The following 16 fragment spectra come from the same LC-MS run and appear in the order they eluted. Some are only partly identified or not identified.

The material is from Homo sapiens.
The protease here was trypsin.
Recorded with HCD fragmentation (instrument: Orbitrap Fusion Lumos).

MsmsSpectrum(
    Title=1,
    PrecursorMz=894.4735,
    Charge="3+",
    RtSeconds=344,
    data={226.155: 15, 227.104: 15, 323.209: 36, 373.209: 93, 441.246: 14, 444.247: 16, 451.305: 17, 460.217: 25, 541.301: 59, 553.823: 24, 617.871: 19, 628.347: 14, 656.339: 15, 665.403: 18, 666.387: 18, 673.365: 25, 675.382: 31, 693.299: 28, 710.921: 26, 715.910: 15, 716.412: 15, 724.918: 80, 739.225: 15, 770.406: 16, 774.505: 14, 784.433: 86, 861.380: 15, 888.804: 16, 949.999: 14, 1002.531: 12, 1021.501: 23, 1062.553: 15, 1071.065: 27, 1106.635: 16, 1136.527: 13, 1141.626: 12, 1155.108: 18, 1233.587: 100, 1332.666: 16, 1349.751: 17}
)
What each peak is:
- 373.209: y3
- 444.247: y4
- 541.301: y5
- 1021.501: y9
- 1136.527: y10
- 1233.587: y11
- 1332.666: y12
- 460.217: b4
- 656.339: b6
- 784.433: b7
- 441.246: b8++
- 1106.635: b10
- 553.823: b10++
- 617.871: b11++
- 1349.751: b12
- 675.382: b12++
- 724.918: b13++
- 1002.531: b18++
- 1071.065: b19++
- 1155.108: b21++
- 715.910: b13-H2O++
- 1062.553: b19-NH3++
- 628.347: a6
- 888.804: p-NH3+++
- 226.155: internal KP
- 227.104: internal PE
- 323.209: internal KPP
- 451.305: internal KPPK
- 665.403: internal PPKKDV
- 693.299: internal PDSQQH
- 716.412: b13-H2O++ M+1
First choice: ESSRPVKPPKKDVPDSQQHPAPEK, probability 0.99
Formula: C116H189N35O38 | Calculated monoisotopic mass: 2680.3933 Da | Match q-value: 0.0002 | Measured neutral mass: 2680.399 Da

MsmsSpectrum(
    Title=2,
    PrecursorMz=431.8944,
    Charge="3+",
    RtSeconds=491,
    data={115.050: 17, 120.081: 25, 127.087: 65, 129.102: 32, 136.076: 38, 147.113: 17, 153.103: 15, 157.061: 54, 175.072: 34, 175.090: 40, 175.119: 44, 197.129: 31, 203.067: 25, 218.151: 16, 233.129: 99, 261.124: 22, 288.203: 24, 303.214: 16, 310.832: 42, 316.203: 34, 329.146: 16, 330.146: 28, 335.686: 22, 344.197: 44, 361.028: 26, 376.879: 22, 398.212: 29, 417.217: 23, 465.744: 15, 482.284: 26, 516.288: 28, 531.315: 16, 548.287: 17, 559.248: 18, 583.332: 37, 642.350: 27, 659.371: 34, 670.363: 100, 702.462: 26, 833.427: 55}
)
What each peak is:
- 175.119: y1
- 303.214: y2
- 702.462: y6
- 548.287: y9++
- 398.212: y10+++
- 330.146: b3
- 516.288: y9-CH4SO++
First choice: TPMDM[+15.9949]GTIKKR, probability 0.45 / TPM[+15.9949]DMGTIKKR, probability 0.45
The doubt is over which residue is modified.
Measured neutral mass: 1292.661 Da

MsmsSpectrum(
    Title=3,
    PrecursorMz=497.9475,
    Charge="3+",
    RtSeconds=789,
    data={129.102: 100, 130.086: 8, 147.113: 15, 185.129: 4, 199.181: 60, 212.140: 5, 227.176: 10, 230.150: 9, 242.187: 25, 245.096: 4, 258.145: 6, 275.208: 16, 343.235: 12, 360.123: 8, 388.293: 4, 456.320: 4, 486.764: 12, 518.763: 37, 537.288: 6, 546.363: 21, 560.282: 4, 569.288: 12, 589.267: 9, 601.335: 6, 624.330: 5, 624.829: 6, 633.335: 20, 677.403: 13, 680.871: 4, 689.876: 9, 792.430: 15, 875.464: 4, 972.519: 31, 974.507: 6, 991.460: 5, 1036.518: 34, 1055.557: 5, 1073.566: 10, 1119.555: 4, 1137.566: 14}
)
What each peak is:
- 147.113: y1
- 275.208: y2
- 388.293: y3
- 546.363: y5
- 677.403: y6
- 792.430: y7
- 1036.518: y9
- 518.763: y9++
- 1137.566: y10
- 569.288: y10++
- 633.335: y11++
- 689.876: y12++
- 227.176: b2
- 456.320: b4
- 129.102: y1-H2O
- 130.086: y1-NH3
- 875.464: y8-CH4SO
- 972.519: y9-CH4SO
- 486.764: y9-CH4SO++
- 1073.566: y10-CH4SO
- 1119.555: y10-H2O
- 537.288: y10-CH4SO++
- 560.282: y10-H2O++
- 601.335: y11-CH4SO++
- 624.330: y11-H2O++
- 680.871: y12-H2O++
- 199.181: a2
- 212.140: internal KT-H2O
- 230.150: internal KT
- 242.187: internal IK
- 245.096: internal PM[+15.9949]
- 343.235: internal IKT
- 360.123: internal PM[+15.9949]D
- 624.829: y11-H2O++ M+1
First choice: IIKTPM[+15.9949]DMGTIKK, probability 0.99
Formula: C65H118N16O19S2 | Calculated monoisotopic mass: 1490.8201 Da | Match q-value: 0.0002 | Measured neutral mass: 1490.821 Da

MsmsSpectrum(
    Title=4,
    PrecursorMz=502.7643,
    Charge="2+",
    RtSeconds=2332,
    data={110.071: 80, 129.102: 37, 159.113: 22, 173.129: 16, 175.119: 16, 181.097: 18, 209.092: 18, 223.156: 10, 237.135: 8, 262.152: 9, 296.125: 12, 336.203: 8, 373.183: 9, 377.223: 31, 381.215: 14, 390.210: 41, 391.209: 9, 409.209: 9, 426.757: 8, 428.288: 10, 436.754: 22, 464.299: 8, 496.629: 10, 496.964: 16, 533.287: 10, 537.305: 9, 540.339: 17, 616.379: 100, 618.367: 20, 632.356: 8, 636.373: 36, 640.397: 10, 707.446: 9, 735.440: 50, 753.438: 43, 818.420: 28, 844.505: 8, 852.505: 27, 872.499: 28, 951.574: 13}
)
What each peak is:
- 175.119: y1
- 533.287: y5
- 632.356: y6
- 818.420: y8
- 159.113: a2
First choice: SVGEVMGIGR, probability 0.90
Formula: C41H73N13O14S | Calculated monoisotopic mass: 1003.5121 Da | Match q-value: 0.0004 | Measured neutral mass: 1003.514 Da

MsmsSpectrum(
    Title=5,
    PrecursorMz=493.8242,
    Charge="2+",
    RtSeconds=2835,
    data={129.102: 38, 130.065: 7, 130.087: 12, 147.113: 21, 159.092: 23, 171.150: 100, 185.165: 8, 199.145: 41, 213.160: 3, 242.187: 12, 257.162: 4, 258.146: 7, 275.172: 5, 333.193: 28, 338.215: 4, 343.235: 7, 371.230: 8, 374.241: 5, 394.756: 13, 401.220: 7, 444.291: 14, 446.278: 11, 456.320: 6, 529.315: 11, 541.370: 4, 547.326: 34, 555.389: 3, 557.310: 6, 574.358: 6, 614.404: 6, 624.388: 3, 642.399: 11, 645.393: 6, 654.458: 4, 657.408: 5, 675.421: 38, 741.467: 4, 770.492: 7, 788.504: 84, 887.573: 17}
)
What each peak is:
- 147.113: y1
- 333.193: y2
- 446.278: y3
- 547.326: y4
- 675.421: y5
- 338.215: y5++
- 788.504: y6
- 394.756: y6++
- 887.573: y7
- 444.291: y7++
- 199.145: b2
- 541.370: b5
- 654.458: b6
- 129.102: y1-H2O
- 130.087: y1-NH3
- 529.315: y4-H2O
- 657.408: y5-H2O
- 770.492: y6-H2O
- 171.150: a2
- 185.165: internal VL-CO
- 213.160: internal VL
- 242.187: internal LK
- 343.235: internal LKT
- 401.220: internal TLW
- 456.320: internal LKTL
- 159.092: imm. W
First choice: VVLKTLWK, probability 0.99
Formula: C49H83N11O10 | Calculated monoisotopic mass: 985.6324 Da | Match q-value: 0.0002 | Measured neutral mass: 985.634 Da

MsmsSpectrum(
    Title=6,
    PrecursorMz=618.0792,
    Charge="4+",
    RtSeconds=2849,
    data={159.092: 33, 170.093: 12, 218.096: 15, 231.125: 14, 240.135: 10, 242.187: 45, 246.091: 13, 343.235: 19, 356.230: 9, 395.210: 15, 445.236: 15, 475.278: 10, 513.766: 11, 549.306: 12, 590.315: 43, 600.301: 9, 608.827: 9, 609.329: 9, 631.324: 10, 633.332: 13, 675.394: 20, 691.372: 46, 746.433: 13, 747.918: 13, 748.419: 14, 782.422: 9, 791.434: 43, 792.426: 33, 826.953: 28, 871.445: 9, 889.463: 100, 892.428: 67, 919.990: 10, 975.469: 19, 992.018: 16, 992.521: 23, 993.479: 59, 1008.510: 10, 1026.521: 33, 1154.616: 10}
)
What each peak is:
- 590.315: y6
- 889.463: y9
- 445.236: y9++
- 1026.521: y10
- 513.766: y10++
- 1154.616: y11
- 747.918: y14++
- 791.434: y15++
- 826.953: y16++
- 919.990: y17++
- 992.018: y19++
- 242.187: b2
- 356.230: b3
- 631.324: b6
- 975.469: b9
- 871.445: y9-H2O
- 1008.510: y10-H2O
- 633.332: y12-NH3++
- 218.096: internal NM-CO
- 246.091: internal NM
- 159.092: imm. W
- 748.419: y14++ M+1
- 992.521: y19++ M+1
First choice: IKNMGSWASLVQKHPTTPSSTAK, probability 0.99
Formula: C108H177N31O33S | Calculated monoisotopic mass: 2468.2846 Da | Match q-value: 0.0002 | Measured neutral mass: 2468.288 Da

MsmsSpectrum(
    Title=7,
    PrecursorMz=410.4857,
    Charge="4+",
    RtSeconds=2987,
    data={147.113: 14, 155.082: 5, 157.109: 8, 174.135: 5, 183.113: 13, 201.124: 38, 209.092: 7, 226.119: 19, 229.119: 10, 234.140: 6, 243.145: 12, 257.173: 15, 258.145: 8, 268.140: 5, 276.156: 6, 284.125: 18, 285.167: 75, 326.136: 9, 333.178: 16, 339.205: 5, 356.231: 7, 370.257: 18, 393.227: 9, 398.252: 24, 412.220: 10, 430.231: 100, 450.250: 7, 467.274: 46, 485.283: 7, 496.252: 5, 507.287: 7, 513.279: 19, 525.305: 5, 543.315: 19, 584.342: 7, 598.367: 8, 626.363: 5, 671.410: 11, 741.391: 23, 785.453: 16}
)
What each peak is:
- 147.113: y1
- 276.156: y2
- 333.178: y3
- 430.231: y4
- 543.315: y5
- 285.167: b2
- 398.252: b3
- 485.283: b4
- 243.145: b4++
- 598.367: b5
- 258.145: y2-H2O
- 412.220: y4-H2O
- 525.305: y5-H2O
- 268.140: b2-NH3
- 467.274: b4-H2O
- 234.140: b4-H2O++
- 257.173: a2
- 370.257: a3
- 155.082: internal PG
- 183.113: internal LS-H2O
- 201.124: internal LS
- 229.119: internal LD
- 284.125: internal PGE
First choice: RQLSLDINRLPGEK, probability 0.90
Formula: C70H123N23O22 | Calculated monoisotopic mass: 1637.9213 Da | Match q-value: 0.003 | Measured neutral mass: 1637.914 Da

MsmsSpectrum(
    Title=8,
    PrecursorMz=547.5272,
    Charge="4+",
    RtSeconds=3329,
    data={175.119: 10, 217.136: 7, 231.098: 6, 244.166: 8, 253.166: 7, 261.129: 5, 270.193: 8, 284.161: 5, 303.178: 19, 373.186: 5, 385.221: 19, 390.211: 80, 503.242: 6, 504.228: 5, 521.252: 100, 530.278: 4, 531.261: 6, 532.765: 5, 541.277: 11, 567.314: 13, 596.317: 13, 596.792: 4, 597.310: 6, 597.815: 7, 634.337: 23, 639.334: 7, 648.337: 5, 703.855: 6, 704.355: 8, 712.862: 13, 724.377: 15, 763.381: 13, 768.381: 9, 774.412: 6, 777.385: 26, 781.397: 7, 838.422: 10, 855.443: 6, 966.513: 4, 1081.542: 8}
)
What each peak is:
- 175.119: y1
- 303.178: y3
- 390.211: y4
- 521.252: y5
- 261.129: y5++
- 634.337: y6
- 763.381: y7
- 703.855: y13++
- 531.261: y15+++
- 270.193: b2
- 385.221: b3
- 596.317: b5
- 724.377: b6
- 781.397: b7
- 838.422: b8
- 966.513: b9
- 1081.542: b10
- 541.277: b10++
- 597.815: b11++
- 648.337: b12++
- 712.862: b13++
- 777.385: b14++
- 373.186: y4-NH3
- 503.242: y5-H2O
- 504.228: y5-NH3
- 253.166: b2-NH3
- 532.765: b10-NH3++
- 639.334: b12-H2O++
- 704.355: b13-NH3++
- 768.381: b14-H2O++
- 231.098: internal TE
First choice: IRDPNQGGKDITEEIMSGAR, probability 0.99
Formula: C89H151N29O33S | Calculated monoisotopic mass: 2186.0750 Da | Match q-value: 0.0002 | Measured neutral mass: 2186.080 Da

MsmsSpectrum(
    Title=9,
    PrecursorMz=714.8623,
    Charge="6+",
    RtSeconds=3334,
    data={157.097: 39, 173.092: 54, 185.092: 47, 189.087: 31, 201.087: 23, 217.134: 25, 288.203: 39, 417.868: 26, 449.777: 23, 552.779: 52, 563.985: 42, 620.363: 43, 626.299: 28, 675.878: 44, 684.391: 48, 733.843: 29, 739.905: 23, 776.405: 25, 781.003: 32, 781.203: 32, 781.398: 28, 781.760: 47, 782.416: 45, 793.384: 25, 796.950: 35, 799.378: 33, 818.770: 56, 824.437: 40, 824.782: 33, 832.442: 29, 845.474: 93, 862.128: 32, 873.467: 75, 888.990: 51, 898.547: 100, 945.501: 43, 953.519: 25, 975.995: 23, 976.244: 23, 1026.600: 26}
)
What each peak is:
- 288.203: y2
- 898.547: y7
- 449.777: y7++
- 1026.600: y8
- 620.363: y10++
- 684.391: y11++
- 796.950: y13++
- 845.474: y14++
- 563.985: y14+++
- 888.990: y15++
- 781.760: y20+++
- 824.437: y21+++
- 873.467: y22+++
- 201.087: b2
- 675.878: y11-NH3++
- 739.905: y12-NH3++
- 173.092: a2
- 157.097: internal PS-CO
- 185.092: internal PS
First choice: EAPSPLM[+15.9949]IHSPQM[+15.9949]SQFQSLTHQSPPQQNVQPKKQELR, probability 0.85
Formula: C184H295N55O59S2 | Calculated monoisotopic mass: 4283.1216 Da | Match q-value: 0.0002 | Measured neutral mass: 4283.130 Da

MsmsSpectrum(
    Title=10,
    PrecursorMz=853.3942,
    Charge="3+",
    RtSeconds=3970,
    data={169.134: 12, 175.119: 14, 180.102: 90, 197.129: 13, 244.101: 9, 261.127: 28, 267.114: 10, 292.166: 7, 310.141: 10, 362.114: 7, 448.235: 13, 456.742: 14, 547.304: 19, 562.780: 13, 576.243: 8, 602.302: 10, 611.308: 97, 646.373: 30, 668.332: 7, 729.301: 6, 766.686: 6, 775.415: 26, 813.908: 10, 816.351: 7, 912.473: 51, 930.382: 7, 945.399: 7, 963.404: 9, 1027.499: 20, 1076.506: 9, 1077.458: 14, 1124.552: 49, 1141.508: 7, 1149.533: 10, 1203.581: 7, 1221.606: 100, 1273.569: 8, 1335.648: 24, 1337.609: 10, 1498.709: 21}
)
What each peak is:
- 175.119: y1
- 448.235: y4
- 547.304: y5
- 646.373: y6
- 775.415: y7
- 912.473: y8
- 456.742: y8++
- 1027.499: y9
- 1124.552: y10
- 562.780: y10++
- 1221.606: y11
- 611.308: y11++
- 1335.648: y12
- 668.332: y12++
- 1498.709: y13
- 813.908: y14++
- 1149.533: y19++
- 766.686: y19+++
- 261.127: b2
- 602.302: y11-H2O++
- 197.129: b2-CH4SO
- 1273.569: b10-CH4SO
- 292.166: internal YK
- 310.141: internal PPD
- 362.114: internal SNC[+57.0215]
- 576.243: internal PPDHE
First choice: LM[+15.9949]FSNC[+57.0215]YKYNPPDHEVVAMAR, probability 0.99
Formula: C112H168N30O33S3 | Calculated monoisotopic mass: 2557.1552 Da | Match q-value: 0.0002 | Measured neutral mass: 2557.161 Da

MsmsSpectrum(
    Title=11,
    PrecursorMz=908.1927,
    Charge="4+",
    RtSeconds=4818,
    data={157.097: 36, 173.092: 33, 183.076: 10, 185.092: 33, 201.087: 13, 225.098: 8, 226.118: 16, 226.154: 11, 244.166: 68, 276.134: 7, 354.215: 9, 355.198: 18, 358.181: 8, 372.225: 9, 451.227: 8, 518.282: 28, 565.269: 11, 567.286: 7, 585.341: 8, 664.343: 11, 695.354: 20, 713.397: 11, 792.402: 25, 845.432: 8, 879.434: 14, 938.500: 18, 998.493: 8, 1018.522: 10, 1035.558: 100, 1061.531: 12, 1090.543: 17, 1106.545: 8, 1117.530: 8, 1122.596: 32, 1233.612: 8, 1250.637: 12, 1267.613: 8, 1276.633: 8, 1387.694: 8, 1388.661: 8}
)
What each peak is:
- 244.166: y2
- 372.225: y3
- 585.341: y5
- 713.397: y6
- 938.500: y8
- 1035.558: y9
- 518.282: y9++
- 1122.596: y10
- 1250.637: y11
- 1387.694: y12
- 201.087: b2
- 226.154: y2-H2O
- 354.215: y3-H2O
- 355.198: y3-NH3
- 1018.522: y9-NH3
- 1233.612: y11-NH3
- 1267.613: y22-NH3++
- 183.076: b2-H2O
- 173.092: a2
- 157.097: internal PS-CO
- 185.092: internal PS
- 225.098: internal HS
- 226.118: internal PQ
- 276.134: internal QF
- 358.181: internal PLM[+15.9949]
- 451.227: internal PPQQ
- 565.269: internal PPQQN
- 567.286: internal PQQNV
- 664.343: internal PPQQNV
- 695.354: internal PLM[+15.9949]IHS
First choice: EAPSPLM[+15.9949]IHSPQM[+15.9949]SQFQSLTHQSPPQQNVQPK, probability 0.90
Formula: C156H245N45O51S2 | Calculated monoisotopic mass: 3628.7403 Da | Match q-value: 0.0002 | Measured neutral mass: 3628.742 Da

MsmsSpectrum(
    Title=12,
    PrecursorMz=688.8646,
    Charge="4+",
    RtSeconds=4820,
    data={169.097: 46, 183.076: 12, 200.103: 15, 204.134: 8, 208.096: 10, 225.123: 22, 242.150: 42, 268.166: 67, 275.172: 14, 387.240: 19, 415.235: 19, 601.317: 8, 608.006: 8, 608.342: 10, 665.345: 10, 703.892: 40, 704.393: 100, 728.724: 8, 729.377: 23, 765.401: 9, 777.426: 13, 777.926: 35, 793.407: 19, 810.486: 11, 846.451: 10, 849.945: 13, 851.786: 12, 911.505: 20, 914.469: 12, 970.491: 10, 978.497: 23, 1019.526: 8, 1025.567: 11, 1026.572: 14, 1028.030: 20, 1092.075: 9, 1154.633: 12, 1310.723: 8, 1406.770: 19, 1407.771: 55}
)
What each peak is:
- 601.317: y11++
- 665.345: y12++
- 729.377: y13++
- 793.407: y14++
- 849.945: y15++
- 914.469: y16++
- 978.497: y17++
- 1028.030: y18++
- 1092.075: y19++
- 851.786: y22+++
- 200.103: b2
- 1019.526: y18-NH3++
- 183.076: b2-NH3
First choice: AQELQKVQELQQQSAREVGELQGR, probability 0.90
Formula: C114H194N38O41 | Calculated monoisotopic mass: 2751.4264 Da | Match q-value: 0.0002 | Measured neutral mass: 2751.429 Da

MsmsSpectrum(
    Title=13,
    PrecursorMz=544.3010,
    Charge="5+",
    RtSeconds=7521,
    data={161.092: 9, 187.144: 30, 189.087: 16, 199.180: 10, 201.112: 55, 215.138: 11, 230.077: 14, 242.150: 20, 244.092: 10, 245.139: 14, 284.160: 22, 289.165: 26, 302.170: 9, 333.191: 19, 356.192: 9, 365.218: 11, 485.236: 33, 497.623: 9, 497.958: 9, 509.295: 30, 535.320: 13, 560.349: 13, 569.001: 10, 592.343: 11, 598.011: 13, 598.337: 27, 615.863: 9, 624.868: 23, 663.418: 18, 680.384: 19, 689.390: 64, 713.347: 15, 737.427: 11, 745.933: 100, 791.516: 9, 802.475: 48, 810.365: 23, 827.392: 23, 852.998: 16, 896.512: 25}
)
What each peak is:
- 365.218: y3
- 663.418: y6
- 791.516: y7
- 560.349: y10++
- 624.868: y11++
- 689.390: y12++
- 745.933: y13++
- 497.623: y13+++
- 802.475: y14++
- 535.320: y14+++
- 852.998: y15++
- 569.001: y15+++
- 896.512: y16++
- 598.011: y16+++
- 242.150: b2
- 356.192: b3
- 485.236: b4
- 713.347: b6
- 827.392: b7
- 615.863: y11-H2O++
- 680.384: y12-H2O++
- 810.365: b7-NH3
- 161.092: internal ST-CO
- 187.144: internal TL-CO
- 189.087: internal ST
- 215.138: internal TL
- 230.077: internal DN
- 244.092: internal NE
- 284.160: internal STL-H2O
- 302.170: internal STL
- 497.958: y13+++ M+1
First choice: LQNELDNVSTLLEEAEKKGIKFAK, probability 0.99
Formula: C120H201N31O40 | Calculated monoisotopic mass: 2716.4647 Da | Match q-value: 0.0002 | Measured neutral mass: 2716.469 Da

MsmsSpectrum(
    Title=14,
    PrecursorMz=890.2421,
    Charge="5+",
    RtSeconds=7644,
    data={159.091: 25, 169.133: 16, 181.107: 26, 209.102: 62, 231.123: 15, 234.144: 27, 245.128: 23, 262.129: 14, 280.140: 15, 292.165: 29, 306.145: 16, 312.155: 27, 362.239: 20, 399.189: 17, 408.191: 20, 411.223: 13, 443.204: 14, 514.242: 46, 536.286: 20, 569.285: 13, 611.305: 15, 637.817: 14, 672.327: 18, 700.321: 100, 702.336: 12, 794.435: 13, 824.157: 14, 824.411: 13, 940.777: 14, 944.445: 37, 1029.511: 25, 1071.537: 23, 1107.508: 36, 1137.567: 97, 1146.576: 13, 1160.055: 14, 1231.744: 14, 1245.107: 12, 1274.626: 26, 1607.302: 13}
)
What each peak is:
- 234.144: y2
- 362.239: y3
- 794.435: y7
- 1137.567: y10
- 569.285: y10++
- 1274.626: y11
- 637.817: y11++
- 1160.055: y19++
- 1245.107: y21++
- 1071.537: y28+++
- 209.102: b2
- 280.140: b3
- 443.204: b4
- 514.242: b5
- 700.321: b6
- 399.189: b7++
- 944.445: b8
- 1107.508: b9
- 262.129: b3-H2O
- 181.107: a2
- 672.327: a6
- 245.128: internal PF
- 292.165: internal YK
- 306.145: internal AAY
- 312.155: internal PVD
- 408.191: internal PFY
- 411.223: internal PVDV
- 536.286: internal PFYK
- 611.305: internal PVDVEA
- 159.091: imm. W
First choice: HAAYAWPFYKPVDVEALGLHDYC[+57.0215]DIIKHPMDMSTIKSK, probability 0.90
Formula: C204H304N50O56S3 | Calculated monoisotopic mass: 4446.1639 Da | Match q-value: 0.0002 | Measured neutral mass: 4446.174 Da

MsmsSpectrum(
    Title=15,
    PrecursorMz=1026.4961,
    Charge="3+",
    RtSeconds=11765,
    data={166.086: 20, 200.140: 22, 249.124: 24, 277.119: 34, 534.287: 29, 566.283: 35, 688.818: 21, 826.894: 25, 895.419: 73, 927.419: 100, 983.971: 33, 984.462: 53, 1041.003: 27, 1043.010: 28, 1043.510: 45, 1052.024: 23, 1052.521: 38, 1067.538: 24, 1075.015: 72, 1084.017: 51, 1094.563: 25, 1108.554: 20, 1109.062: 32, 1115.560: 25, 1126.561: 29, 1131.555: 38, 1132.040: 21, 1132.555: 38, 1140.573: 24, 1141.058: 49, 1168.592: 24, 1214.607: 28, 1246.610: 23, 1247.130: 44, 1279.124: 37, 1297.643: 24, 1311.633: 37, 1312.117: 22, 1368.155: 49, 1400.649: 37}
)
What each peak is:
- 166.086: y1
- 1131.555: b10
- 566.283: b10++
- 688.818: b12++
- 927.419: b16++
- 983.971: b17++
- 1084.017: b19++
- 1140.573: b20++
- 1075.015: b19-H2O++
- 1132.040: b20-NH3++
- 1132.555: b10 M+1
First choice: RREAM[+15.9949]AATIDMNFQSDLLSIFEENLF, probability 0.85
Formula: C134H209N35O44S2 | Calculated monoisotopic mass: 3076.4634 Da | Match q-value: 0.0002 | Measured neutral mass: 3076.466 Da

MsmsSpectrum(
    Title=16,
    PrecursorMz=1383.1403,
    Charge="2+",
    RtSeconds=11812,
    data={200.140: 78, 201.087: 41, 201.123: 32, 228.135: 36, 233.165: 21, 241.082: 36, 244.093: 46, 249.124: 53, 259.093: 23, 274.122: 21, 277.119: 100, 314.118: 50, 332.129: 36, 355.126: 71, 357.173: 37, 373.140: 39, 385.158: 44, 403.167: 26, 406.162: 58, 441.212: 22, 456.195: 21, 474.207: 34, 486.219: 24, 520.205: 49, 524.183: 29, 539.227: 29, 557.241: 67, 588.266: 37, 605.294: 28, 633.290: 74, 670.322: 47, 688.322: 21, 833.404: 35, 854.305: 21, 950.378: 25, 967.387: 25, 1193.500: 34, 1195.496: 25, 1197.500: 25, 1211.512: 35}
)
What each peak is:
- 201.087: b2
- 332.129: b3
- 403.167: b4
- 474.207: b5
- 1211.512: b11
- 633.290: y5-H2O
- 314.118: b3-H2O
- 385.158: b4-H2O
- 456.195: b5-H2O
- 557.241: b6-H2O
- 670.322: b7-H2O
- 1193.500: b11-H2O
- 274.122: internal AMA
- 406.162: internal FEE
- 486.219: internal EENL
- 520.205: internal FEEN
- 524.183: internal DM[+15.9949]NF
First choice: EAMAATIDM[+15.9949]NFQSDLLSIFEENLF, probability 0.90
Formula: C122H185N27O42S2 | Calculated monoisotopic mass: 2764.2612 Da | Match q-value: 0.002 | Measured neutral mass: 2764.266 Da